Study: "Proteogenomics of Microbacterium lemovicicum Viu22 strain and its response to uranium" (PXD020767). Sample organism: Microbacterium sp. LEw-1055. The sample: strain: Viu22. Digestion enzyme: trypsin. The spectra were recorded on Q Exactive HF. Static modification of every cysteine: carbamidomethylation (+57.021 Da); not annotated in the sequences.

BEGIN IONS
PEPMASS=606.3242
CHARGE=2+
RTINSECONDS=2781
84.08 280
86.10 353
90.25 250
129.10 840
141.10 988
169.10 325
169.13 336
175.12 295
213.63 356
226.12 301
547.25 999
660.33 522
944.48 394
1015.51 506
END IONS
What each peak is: y1 175.12, y5 547.25, y6 660.33, y9 944.48, y10 1015.51, a2 169.13, internal-PA-CO 141.10, internal-PA 169.10, internal-PAG 226.12, imm(L/I) 86.10
Proposed peptide: VPAGNLLGEEGR - fairly high
Error: +2.7 ppm; Intensity explained: 74%; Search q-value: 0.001; Precursor neutral mass: 1210.634 Da; Stretches of unproven order: V1-P2, G4-L6, G8-G11